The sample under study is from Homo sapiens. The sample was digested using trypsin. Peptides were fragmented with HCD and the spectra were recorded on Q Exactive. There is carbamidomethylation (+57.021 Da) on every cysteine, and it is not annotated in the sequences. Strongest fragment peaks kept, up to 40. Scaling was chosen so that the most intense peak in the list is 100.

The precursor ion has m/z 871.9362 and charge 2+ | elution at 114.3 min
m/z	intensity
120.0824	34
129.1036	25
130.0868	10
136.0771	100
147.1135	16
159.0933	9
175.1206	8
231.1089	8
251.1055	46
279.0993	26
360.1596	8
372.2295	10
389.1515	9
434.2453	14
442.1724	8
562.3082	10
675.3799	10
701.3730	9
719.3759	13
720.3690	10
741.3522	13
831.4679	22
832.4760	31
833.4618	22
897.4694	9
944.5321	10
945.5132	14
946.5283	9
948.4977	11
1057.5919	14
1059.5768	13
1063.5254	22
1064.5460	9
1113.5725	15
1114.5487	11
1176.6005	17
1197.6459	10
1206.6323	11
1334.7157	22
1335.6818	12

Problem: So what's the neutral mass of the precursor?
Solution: Result 1741.858 Da; calc: (m/z − 1.00728) × 2.

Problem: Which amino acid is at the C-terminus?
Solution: Lysine (K).

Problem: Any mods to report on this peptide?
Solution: Negative.

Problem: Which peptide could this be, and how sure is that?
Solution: SGYTGTLDCLLQTWK (almost certain, 99%)

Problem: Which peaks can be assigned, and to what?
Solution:
y1-18: 129.10
y1-17: 130.09
imm Y: 136.08
y1: 147.11
imm W: 159.09
int. LDC: 389.15
y3: 434.25
y4: 562.31
y5: 675.38
y7: 948.50
y8: 1063.53
y9: 1176.60